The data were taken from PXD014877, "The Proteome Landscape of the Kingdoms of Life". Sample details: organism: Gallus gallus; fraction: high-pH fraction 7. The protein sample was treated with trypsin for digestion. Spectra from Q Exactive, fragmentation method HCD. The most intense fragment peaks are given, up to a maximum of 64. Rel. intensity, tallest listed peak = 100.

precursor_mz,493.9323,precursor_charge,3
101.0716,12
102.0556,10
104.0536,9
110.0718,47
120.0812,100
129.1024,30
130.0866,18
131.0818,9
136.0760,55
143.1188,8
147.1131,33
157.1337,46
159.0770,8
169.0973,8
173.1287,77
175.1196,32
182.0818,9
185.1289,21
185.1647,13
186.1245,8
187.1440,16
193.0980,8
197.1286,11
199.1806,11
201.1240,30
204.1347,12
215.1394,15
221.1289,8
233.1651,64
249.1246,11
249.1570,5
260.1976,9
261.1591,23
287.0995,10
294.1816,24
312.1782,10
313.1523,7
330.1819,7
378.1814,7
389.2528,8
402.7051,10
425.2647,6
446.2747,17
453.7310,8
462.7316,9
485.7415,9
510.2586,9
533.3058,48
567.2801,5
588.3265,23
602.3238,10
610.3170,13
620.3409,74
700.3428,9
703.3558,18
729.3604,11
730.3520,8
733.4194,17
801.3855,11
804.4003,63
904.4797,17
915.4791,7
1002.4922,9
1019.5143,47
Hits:
1. IFTVDGNLSSGK[Carbamidomethyl]GK 75%
2. something else 25%
Observed mass: 1478.775 Da
Peak identities: 120.0812 [Imm-F], 129.1024 [y1-H2O], 130.0866 [y1-NH3], 147.1131 [y1], 173.1287 [internal TV-CO], 186.1245 [y2-H2O], 201.1240 [internal TV], 204.1347 [y2], 221.1289 [internal FT-CO], 233.1651 [a2], 249.1246 [internal FT], 261.1591 [b2], 287.0995 [internal DGN], 389.2528 [y3], 446.2747 [y4], 510.2586 [y10++], 533.3058 [y5], 602.3238 [y6-H2O], 610.3170 [y12++], 620.3409 [y6], 729.3604 [b7-H2O], 730.3520 [b7-NH3], 733.4194 [y7], 904.4797 [y9], 1002.4922 [y10-NH3], 1019.5143 [y10]